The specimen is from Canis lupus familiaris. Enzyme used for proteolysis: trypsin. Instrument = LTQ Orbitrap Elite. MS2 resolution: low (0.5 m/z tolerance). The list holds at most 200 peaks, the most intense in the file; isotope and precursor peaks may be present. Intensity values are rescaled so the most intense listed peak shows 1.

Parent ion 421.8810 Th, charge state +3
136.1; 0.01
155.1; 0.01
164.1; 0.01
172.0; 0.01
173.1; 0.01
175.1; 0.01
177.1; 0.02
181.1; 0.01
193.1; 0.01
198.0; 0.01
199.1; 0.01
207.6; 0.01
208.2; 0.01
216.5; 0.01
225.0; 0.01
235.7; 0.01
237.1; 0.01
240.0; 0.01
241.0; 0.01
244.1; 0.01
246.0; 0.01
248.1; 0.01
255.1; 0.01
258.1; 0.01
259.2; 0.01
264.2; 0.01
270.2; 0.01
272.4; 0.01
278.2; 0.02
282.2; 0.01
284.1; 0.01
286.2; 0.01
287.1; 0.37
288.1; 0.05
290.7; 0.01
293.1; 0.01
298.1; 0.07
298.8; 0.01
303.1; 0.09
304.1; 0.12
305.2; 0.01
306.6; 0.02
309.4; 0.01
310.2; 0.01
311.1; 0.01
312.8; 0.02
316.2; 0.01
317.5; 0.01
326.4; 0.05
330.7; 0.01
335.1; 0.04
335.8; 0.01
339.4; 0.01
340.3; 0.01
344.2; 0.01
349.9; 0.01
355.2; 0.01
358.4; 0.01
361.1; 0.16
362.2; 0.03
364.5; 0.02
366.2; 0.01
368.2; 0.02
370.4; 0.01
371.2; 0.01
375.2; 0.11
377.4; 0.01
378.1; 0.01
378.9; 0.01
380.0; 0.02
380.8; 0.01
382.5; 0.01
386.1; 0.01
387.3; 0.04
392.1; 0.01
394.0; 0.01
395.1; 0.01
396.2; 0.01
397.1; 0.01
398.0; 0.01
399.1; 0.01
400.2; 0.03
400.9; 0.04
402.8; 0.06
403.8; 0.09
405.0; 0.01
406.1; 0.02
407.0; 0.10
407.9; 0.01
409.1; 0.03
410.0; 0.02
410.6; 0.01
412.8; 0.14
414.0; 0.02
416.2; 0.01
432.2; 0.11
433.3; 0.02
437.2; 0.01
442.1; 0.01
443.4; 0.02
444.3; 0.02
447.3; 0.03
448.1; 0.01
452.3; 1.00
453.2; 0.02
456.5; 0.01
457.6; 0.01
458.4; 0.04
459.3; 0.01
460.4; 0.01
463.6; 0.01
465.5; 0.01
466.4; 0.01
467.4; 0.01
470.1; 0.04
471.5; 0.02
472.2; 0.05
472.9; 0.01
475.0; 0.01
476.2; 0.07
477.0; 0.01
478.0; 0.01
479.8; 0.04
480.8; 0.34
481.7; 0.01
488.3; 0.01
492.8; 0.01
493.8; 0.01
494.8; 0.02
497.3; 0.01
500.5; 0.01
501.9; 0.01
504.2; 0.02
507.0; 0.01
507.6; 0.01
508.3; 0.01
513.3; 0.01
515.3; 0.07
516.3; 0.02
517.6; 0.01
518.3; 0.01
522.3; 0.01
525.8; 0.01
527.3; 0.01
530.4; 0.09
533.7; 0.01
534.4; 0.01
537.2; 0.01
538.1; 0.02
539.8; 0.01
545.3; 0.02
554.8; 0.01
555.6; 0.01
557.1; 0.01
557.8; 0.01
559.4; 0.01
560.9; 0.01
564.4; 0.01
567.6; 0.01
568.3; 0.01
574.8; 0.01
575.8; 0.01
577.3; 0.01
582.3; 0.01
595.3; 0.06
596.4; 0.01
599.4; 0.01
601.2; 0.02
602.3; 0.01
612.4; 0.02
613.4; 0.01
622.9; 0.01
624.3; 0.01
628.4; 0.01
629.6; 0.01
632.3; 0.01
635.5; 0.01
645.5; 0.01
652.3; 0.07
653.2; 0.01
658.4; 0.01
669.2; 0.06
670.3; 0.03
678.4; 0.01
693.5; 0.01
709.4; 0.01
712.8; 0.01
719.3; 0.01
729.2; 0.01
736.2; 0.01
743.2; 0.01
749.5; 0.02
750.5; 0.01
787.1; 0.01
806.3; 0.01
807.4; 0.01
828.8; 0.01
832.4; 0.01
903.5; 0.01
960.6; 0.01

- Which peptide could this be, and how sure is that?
  (+57.02)-FRPGPGYEQR (highly likely, 85%)

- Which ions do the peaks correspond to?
  177.1: a_1
303.1: y_2
306.6: b_5²⁺
335.1: b_6²⁺
361.1: b_2
362.2: b_2 isotope
375.2: y_6²⁺
403.8: y_7²⁺
432.2: y_3
433.3: y_3 isotope
452.3: y_8²⁺
458.4: b_3
459.3: b_3 isotope
472.2: b_8-H2O²⁺
480.8: b_8²⁺
515.3: b_4
516.3: b_4 isotope
530.4: y_9²⁺
545.3: b_9²⁺
595.3: y_4
596.4: y_4 isotope
652.3: y_5
653.2: y_5 isotope
669.2: b_6
670.3: b_6 isotope

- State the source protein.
  Prostaglandin F2 receptor negative regulator (A0A8C0SDY0), residues 205 to 214; it is shared, with other genes numbering 3.

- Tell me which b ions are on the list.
  b2, b3, b4, b5, b6, b8 and b9.